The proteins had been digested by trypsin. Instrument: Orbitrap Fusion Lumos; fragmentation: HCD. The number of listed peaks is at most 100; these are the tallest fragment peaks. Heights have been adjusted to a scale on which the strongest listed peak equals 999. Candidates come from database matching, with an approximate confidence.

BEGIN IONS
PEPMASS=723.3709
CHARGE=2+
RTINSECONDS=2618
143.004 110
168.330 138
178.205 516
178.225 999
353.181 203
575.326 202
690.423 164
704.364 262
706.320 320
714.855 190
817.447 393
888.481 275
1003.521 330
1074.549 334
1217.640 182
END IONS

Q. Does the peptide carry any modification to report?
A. Yes, the peptide carries a diglycine remnant of ubiquitin on K12.

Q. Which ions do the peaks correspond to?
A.
575.326: y4+
704.364: y5+
817.447: y6+
888.481: y7+
1003.521: y8+
1074.549: y9+
714.855: precursor-NH3++

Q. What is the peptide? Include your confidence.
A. LGNSADALESAK[GG]R - 99%

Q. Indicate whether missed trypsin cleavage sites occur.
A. The peptide contains none.

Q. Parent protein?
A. Peroxisomal membrane protein 11B (PEX11B, O96011), residues 61 to 73.

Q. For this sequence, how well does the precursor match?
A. Taking 723.3708 as the calculated m/z, the error equals +0.2 ppm.